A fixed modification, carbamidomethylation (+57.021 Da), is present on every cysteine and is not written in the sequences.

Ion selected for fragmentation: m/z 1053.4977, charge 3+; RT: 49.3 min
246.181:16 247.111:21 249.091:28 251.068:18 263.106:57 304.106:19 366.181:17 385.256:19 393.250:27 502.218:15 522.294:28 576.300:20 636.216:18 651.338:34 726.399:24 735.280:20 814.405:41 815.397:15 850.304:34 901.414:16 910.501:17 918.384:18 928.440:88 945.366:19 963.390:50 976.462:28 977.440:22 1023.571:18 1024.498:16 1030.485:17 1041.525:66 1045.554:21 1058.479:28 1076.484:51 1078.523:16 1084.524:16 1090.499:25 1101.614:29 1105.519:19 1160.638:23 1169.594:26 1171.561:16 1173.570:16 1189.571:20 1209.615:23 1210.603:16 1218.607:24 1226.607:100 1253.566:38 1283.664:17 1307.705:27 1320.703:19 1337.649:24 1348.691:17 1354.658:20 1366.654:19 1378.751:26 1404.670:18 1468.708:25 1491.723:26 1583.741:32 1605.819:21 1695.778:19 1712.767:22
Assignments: 246.181 = y2; 393.250 = y3; 522.294 = y4; 651.338 = y5; 814.405 = y6; 928.440 = y7; 1041.525 = y8; 1169.594 = y9; 1226.607 = y10; 1354.658 = y11; 1468.708 = y12; 1583.741 = y13; 1712.767 = y14; 249.091 = b2; 636.216 = b5; 735.280 = b6; 850.304 = b7; 963.390 = b8; 1076.484 = b9; 1189.571 = b10; 1024.498 = y8-NH3; 576.300 = y9-H2O^2+; 1337.649 = y11-NH3; 1695.778 = y14-NH3; 976.462 = y17-H2O^2+; 1058.479 = b9-H2O; 1171.561 = b10-H2O
Best candidate: M(ox)TEEEVDLLLSGLEDNQGQINYEEFVK
Confidence: 99%
PTMs: oxidation on M1
Molecular formula: C136H212N32O52S
Monoisotopic mass: 3157.4649 Da
Observed mass: 3157.471 Da

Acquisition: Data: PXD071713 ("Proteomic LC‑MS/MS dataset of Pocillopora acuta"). The material is from Pocillopora acuta. Conditions of this sample: material: whole larvae (pool of 10); time: planula larva. Protease used: trypsin. Acquired on Q Exactive HF with HCD.